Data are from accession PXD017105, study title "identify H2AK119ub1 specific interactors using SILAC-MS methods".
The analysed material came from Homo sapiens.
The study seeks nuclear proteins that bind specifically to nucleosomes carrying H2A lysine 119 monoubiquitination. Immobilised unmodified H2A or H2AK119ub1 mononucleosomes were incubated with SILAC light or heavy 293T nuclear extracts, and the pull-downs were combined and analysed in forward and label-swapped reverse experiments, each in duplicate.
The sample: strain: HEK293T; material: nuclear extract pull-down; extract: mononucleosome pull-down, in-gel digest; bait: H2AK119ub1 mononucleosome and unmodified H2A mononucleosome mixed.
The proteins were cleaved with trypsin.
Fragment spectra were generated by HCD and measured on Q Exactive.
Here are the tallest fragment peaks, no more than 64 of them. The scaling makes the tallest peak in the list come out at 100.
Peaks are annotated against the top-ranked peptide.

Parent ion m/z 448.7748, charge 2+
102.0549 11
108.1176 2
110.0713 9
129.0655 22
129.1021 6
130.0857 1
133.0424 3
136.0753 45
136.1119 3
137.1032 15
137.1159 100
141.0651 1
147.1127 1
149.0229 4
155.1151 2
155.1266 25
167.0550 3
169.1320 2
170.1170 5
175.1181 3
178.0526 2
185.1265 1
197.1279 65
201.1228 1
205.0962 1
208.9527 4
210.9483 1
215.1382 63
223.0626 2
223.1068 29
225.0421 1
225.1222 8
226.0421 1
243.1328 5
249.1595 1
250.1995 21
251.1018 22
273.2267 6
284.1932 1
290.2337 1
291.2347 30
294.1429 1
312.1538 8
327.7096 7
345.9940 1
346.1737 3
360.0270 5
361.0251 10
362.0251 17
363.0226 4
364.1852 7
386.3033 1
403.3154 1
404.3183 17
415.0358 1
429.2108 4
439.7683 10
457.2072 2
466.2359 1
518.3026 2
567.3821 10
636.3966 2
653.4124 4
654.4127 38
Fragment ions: 102.0549 (a1); 136.0753 (imm Y); 137.1159 (y1-H2O); 155.1266 (y1); 201.1228 (int(IS)); 215.1382 (a2); 223.1068 (int(SY-CO)); 225.1222 (b2-H2O); 243.1328 (b2); 250.1995 (int(LK[Label:13C(6)15N(2)])); 251.1018 (int(SY)); 273.2267 (y2-H2O); 284.1932 (y4(2+)); 291.2347 (y2); 312.1538 (b3-H2O); 327.7096 (y5(2+)); 346.1737 (int(ISY-H2O)); 364.1852 (int(ISY)); 404.3183 (y3); 439.7683 (p-H2O(2+)); 567.3821 (y4); 636.3966 (y5-H2O); 654.4127 (y5)
Putative peptide: EISYLK[Label:13C(6)15N(2)]K[Label:13C(6)15N(2)] - 99%
Modified residues: a heavy SILAC label on K6 and a heavy SILAC label on K7; Elemental formula: C29[13C]12H69N5[15N]4O12; Bond coverage: 5 of 6; Source protein: Poly [ADP-ribose] polymerase 1 (PARP1, P09874); Location: 341-347; Measured neutral mass: 895.535 Da